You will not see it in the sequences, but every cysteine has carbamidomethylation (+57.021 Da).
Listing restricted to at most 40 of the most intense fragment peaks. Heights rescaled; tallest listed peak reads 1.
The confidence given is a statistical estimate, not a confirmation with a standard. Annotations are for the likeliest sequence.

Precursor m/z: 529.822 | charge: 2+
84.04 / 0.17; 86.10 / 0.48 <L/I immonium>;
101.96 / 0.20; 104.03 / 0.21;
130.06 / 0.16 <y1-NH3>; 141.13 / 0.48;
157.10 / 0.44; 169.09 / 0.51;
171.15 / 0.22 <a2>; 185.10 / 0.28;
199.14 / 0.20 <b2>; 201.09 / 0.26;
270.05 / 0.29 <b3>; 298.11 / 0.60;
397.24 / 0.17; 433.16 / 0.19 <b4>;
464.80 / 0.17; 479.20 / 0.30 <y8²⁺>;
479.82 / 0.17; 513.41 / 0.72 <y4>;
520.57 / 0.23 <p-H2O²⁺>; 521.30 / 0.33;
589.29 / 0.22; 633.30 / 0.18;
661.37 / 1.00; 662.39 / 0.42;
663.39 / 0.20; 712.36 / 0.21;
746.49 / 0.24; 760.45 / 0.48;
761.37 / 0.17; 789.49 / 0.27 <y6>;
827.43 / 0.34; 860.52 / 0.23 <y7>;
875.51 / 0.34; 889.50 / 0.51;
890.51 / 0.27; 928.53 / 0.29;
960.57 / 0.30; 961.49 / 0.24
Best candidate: TPAYIPIRK (confidence 0.99)
Modified residues: none | Molecular formula: C50H83N13O12 | Calculated mass: 1057.6284 Da | Explained intensity: 26% | Bond coverage: 5 of 8 | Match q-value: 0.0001 | Protein's organism: Homo sapiens | Neutral mass: 1057.629 Da | Residues whose order the peaks leave open: P6-K9

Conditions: Origin (species): Homo sapiens. Protease for the digest: trypsin. The instrument was Orbitrap Eclipse, and the fragmentation method was HCD. Low-resolution MS/MS; allow 0.5 m/z on fragment masses.